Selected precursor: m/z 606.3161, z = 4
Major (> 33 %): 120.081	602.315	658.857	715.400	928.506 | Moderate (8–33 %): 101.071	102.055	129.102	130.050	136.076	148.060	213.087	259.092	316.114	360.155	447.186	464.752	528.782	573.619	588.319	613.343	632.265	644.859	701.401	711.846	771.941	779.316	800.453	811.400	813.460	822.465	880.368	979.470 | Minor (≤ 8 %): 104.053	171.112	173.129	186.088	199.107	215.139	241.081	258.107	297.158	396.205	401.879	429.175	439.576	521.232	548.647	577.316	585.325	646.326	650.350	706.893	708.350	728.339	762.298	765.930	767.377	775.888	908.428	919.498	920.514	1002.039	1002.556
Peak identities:
m/z 148.06: y1
m/z 779.32: y7
m/z 880.37: y8
m/z 464.75: b8 2+
m/z 528.78: b9 2+
m/z 602.32: b10 2+
m/z 401.88: b10 3+
m/z 658.86: b11 2+
m/z 439.58: b11 3+
m/z 715.40: b12 2+
m/z 771.94: b13 2+
m/z 822.47: b14 2+
m/z 548.65: b14 3+
m/z 1002.04: b17 2+
m/z 130.05: y1-H2O
m/z 258.11: y2-H2O
m/z 259.09: y2-NH3
m/z 316.11: y3-NH3
m/z 762.30: y7-NH3
m/z 650.35: b11-NH3 2+
m/z 706.89: b12-NH3 2+
m/z 919.50: b16-H2O 2+
m/z 186.09: int GQ
m/z 213.09: int PD
m/z 215.14: int LT
m/z 360.16: int PDF
m/z 447.19: int PDFS
m/z 632.27: int PDFSGQ
m/z 101.07: imm(Q)
m/z 102.06: imm(E)
m/z 120.08: imm(F)
Proposed sequence: RRGKDISDQFLILTPDFSGQE
Confidence in the match: very strong, 99%
PTMs: none
Chemical formula: C106H168N30O35
Precursor error: +2.7 ppm
Bond coverage: 9 of 20
Source protein: Prepilin-type N-terminal cleavage/methylation domain-containing protein (Amuc_0394, B2UNC1)
Likely also present: TPAQMGAALAEAMKNKGM [z=3] - b2 199.11, y5 577.32, y6 708.35, b8 728.34, y8 908.43, y9 979.47

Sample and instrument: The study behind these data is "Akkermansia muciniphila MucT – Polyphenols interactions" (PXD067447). The origin of the sample is Akkermansia muciniphila ATCC BAA-835. Conditions of this sample: strain: MucT (ATCC BAA-835); material: cells; medium: basal medium; treatment: vehicle control; time: 21 h. The protease used was trypsin. The peptide ions were fragmented by HCD; the mass spectrometer was Orbitrap Exploris 480.